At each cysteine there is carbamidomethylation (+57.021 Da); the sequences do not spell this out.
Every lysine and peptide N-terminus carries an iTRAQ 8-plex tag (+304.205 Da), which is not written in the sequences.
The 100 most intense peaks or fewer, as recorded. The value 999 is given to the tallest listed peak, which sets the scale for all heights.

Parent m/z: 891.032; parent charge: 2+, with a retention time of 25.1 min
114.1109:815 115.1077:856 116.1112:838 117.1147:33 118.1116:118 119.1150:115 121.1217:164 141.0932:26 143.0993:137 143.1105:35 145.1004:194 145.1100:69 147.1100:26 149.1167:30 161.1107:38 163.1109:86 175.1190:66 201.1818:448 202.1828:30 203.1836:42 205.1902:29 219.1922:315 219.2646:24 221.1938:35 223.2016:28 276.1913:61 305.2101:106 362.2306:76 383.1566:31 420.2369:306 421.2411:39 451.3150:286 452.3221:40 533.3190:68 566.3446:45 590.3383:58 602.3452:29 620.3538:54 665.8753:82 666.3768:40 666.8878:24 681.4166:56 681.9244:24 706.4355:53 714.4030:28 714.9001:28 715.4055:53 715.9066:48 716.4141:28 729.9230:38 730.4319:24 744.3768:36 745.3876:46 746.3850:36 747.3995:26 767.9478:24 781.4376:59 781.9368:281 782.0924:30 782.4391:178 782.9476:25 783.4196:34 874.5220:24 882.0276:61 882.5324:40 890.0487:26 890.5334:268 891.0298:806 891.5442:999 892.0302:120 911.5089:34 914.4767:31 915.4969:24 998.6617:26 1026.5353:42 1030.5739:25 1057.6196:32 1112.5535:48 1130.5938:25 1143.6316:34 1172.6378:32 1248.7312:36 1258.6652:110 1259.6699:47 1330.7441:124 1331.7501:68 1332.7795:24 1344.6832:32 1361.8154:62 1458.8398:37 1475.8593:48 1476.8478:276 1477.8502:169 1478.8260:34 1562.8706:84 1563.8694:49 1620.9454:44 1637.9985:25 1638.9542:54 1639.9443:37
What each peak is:
ion	m/z
reporter ion	114.1109
reporter ion	115.1077
reporter ion	116.1112
reporter ion	117.1147
reporter ion	118.1116
reporter ion	119.1150
reporter ion	121.1217
whole tag	305.2101
b(1)	420.2369
b(1) M+1	421.2411
y(1)	451.3150
y(1) M+1	452.3221
b(2)	533.3190
y(2)	566.3446
b(3)-H2O	602.3452
b(3)	620.3538
b(6)^2	665.8753
b(6)^2 M+1	666.3768
y(6)^2	681.4166
y(6)^2 M+1	681.9244
b(4)	783.4196
prec-H2O^2	882.0276
prec-H2O^2 M+1	882.5324
prec^2	891.0298
y(3)	998.6617
y(5)	1248.7312
b(6)	1330.7441
b(6) M+1	1331.7501
y(6)	1361.8154
Rank 1: DLSYKDK, confident
Chemical formula: C59[13C]21H133N18[15N]3O23
Monoisotopic mass: 1780.0499 Da
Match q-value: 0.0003
Taxon: Penaeus vannamei
Observed mass: 1780.049 Da
Order not fixed by the main ion series: none

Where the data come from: Sample species: Penaeus vannamei. Hepatopancreas protein extraction, iTRAQ labelling of pooled subgroups (3 per group), LC-MS/MS on a Q Exactive HF. Conditions of this sample: material: hepatopancreas; treatment: white spot syndrome virus infection; time: 12 h post infection. Proteolysis was carried out with trypsin. Data acquired on Q Exactive HF.